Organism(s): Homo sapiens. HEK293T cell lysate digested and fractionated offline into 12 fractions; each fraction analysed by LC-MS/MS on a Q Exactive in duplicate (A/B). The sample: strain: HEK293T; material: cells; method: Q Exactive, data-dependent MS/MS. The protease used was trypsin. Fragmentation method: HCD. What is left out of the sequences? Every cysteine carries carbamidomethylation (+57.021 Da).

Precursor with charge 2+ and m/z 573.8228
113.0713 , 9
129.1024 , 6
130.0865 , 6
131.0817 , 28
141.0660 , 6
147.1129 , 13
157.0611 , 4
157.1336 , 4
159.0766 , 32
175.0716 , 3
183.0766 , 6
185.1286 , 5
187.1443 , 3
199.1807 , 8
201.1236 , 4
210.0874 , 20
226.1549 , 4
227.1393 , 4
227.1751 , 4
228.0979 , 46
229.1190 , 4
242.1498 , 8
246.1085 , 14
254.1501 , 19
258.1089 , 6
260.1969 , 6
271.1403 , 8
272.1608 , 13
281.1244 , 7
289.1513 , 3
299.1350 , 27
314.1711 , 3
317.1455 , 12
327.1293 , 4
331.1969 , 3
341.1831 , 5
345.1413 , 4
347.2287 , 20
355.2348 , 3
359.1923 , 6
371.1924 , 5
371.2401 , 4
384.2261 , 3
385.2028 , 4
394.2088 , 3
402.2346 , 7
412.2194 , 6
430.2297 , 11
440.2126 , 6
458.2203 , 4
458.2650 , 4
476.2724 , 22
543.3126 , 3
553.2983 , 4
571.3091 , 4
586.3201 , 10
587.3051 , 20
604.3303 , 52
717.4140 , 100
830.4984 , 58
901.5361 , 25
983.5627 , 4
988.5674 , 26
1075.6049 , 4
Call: ASSALIQESLK
P(correct): 0.99
Modified residues: none; Molecular formula: C49H87N13O18; Error: +1.6 ppm; Intensity explained: 86%; Bonds covered: 10 of 10
Fragment ions:
147.1129	y1
260.1969	y2
347.2287	y3
476.2724	y4
604.3303	y5
717.4140	y6
830.4984	y7
901.5361	y8
988.5674	y9
1075.6049	y10
159.0766	b2
246.1085	b3
317.1455	b4
430.2297	b5
543.3126	b6
129.1024	y1-H2O
130.0865	y1-NH3
458.2650	y4-H2O
586.3201	y5-H2O
587.3051	y5-NH3
141.0660	b2-H2O
228.0979	b3-H2O
299.1350	b4-H2O
412.2194	b5-H2O
131.0817	a2
289.1513	a4
402.2346	a5
157.0611	int SS-H2O
157.1336	int AL-CO
175.0716	int SS
185.1286	int AL
199.1807	int LI-CO
201.1236	int SL
227.1751	int LI
242.1498	int IQ
254.1501	int SAL-H2O
258.1089	int QE
272.1608	int SAL
327.1293	int QES-H2O
345.1413	int QES
355.2348	int LIQ
359.1923	int SSAL
371.1924	int IQE